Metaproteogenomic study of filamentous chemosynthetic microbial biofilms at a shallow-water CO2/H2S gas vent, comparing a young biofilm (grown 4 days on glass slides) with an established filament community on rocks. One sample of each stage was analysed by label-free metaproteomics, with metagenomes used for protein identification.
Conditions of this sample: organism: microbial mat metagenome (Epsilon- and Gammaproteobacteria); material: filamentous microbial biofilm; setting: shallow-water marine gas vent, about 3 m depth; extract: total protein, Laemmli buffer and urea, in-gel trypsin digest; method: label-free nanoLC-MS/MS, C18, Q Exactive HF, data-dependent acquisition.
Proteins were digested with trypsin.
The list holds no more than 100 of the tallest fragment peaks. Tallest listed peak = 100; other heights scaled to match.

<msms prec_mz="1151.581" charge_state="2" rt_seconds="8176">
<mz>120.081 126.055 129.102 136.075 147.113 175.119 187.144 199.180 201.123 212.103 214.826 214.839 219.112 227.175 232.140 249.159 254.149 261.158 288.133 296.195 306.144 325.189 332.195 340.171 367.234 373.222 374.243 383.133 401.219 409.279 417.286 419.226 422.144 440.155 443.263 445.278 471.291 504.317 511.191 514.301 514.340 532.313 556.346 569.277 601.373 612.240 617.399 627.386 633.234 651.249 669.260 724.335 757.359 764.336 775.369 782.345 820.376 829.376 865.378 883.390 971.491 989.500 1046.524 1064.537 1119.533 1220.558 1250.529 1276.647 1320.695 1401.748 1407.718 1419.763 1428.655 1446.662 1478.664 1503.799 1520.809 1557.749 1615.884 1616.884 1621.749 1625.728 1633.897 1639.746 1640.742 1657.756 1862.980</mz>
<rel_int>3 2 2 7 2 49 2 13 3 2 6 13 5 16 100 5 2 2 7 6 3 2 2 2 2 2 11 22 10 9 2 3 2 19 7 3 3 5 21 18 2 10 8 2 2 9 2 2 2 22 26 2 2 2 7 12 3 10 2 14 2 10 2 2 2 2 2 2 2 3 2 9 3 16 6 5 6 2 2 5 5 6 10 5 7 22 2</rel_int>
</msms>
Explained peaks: y1 +R 175.119, y2 +G 232.140, y3 +C[+47.9847] 383.133, y4 +G 440.155, y5 +A 511.191, y6 +T 612.240, y7 +G 669.260, y8 +I 782.345, y9 +T 883.390, y12 +HTV 1220.558, y14 +PE 1446.662, y16 +PN 1657.756, y16^2 829.376, b2 +II 227.175, b3 +F 374.243, b4 +A 445.278, b5 +S 532.313, b12 1320.695, b13 +V 1419.763, b14 +T 1520.809, b15 +I 1633.897, y4-H2O 422.144, y7-H2O 651.249, y8-H2O 764.336, y9-H2O 865.378, y14-H2O 1428.655, y16-H2O 1639.746, y16-NH3 1640.742, y16-H2O^2 820.376, b5-H2O 514.301, b6-H2O 627.386, b13-H2O 1401.748, b15-H2O 1615.884, a2 199.180, a4 417.286, a5 504.317, internal-SL 201.123, internal-PN 212.103, internal-FA 219.112, internal-IF 261.158, internal-FAS-H2O 288.133, internal-FAS 306.144, internal-LPN 325.189, internal-IFA 332.195, internal-IFAS 419.226, imm F 120.081
Best match: IIFASLPNPEHTVTIGTAGC[+47.9847]GR
Confidence: probable
Modified residues: trioxidation on C20 | Elemental formula: C99H160N28O33S | Theoretical neutral mass: 2301.1423 Da | Bonds covered: 17 of 21 | Neutral mass: 2301.147 Da | Order taken from the database: P7-N8, P9-E10, H11-T12